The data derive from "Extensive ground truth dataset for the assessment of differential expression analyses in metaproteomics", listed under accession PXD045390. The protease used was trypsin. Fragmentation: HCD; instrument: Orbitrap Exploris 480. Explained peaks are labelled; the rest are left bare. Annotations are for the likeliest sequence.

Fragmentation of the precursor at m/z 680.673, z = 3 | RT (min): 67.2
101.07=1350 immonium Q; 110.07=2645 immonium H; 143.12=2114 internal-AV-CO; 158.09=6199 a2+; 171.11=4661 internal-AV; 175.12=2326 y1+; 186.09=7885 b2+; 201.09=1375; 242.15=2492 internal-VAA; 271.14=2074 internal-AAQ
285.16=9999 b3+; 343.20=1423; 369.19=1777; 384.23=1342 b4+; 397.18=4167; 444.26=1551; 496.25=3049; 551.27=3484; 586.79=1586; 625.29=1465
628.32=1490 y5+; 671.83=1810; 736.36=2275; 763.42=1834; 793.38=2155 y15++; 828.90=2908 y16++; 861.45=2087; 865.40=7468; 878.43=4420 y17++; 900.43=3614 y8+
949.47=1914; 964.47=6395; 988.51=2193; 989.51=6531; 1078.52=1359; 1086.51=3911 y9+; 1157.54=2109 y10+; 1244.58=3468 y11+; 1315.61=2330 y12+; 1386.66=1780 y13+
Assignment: NAVVAAQAASAWSNATTHNR [very high, 99%]
Mods: none
Elemental formula: C85H134N30O29
Calculated monoisotopic mass: 2038.9933 Da
Intensity explained: 57%
Observed mass: 2038.997 Da
Residues whose order the peaks leave open: N1-A2, A6-Q7, S13-A15, T16-N19